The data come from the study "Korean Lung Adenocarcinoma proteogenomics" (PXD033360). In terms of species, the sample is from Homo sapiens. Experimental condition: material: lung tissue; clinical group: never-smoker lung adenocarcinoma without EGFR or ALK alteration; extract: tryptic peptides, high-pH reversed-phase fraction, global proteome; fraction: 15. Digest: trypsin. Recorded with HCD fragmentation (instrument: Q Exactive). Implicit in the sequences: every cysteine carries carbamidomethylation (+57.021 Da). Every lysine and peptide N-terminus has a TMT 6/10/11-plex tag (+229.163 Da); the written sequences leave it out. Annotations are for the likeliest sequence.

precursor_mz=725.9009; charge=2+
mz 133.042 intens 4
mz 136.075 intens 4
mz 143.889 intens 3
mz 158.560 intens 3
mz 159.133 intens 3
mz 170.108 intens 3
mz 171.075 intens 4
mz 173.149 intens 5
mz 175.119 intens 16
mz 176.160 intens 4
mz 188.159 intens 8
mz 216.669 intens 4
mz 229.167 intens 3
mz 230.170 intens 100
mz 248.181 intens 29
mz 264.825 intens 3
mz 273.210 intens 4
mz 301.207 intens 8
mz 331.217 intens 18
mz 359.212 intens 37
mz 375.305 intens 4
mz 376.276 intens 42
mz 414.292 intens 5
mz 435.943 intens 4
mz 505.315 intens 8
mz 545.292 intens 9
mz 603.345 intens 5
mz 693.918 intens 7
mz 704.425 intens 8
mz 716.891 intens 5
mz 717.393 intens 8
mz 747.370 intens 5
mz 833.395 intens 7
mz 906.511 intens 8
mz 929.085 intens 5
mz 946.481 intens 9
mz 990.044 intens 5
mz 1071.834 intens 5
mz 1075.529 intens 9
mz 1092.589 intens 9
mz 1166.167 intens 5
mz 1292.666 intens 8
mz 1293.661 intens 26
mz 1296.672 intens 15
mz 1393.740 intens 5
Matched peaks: 376.276 is y1 | 505.315 is y2 | 906.511 is y6 | 1092.589 is y7 | 359.212 is b1 | 545.292 is b2 | 833.395 is b5 | 946.481 is b6 | 1075.529 is b7 | 331.217 is a1 | 716.891 is precursor-H2O 2+ | 717.393 is precursor-NH3 2+ | 230.170 is cleaved tag
Peptide call: EWSNSLEK 95%
Modifications: only the fixed ones; Formula: C59[13C]8H105N13[15N]2O20; Calculated monoisotopic mass: 1449.7869 Da; Precursor mass error: +0.2 ppm; Explained intensity: 55%; Bond coverage: 5 of 7; Species: Homo sapiens; Observed mass: 1449.787 Da; Order not fixed by the main ion series: S3-S5